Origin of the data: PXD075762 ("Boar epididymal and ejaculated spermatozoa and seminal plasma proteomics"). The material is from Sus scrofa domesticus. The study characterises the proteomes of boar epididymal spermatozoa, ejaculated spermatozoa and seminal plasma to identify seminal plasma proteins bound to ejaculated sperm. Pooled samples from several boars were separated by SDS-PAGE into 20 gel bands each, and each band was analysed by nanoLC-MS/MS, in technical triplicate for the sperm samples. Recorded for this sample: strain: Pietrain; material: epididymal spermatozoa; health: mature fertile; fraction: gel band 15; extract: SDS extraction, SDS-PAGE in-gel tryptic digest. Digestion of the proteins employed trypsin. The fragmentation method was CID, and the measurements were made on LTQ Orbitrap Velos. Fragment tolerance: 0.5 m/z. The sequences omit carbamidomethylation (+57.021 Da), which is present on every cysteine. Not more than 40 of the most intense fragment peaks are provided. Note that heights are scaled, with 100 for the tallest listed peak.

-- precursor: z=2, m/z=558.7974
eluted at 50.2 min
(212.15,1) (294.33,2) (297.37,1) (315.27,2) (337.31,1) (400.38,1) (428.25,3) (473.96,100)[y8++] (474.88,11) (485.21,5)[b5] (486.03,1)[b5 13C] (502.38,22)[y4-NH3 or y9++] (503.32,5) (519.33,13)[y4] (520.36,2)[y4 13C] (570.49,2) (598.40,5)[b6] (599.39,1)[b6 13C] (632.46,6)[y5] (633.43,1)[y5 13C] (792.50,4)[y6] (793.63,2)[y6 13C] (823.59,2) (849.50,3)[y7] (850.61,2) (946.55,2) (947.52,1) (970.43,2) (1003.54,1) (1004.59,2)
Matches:
  IGPGCLPQFK (high, 99%)
PTMs: only the fixed ones | Chemical formula: C51H81N13O13S | Monoisotopic mass: 1115.5798 Da | Precursor mass error: +0.4 ppm | Intensity explained: 80% | Measured neutral mass: 1115.580 Da | Termini: one end was not made by the enzyme | Residues the ladder does not order: I1-G2, P7-K10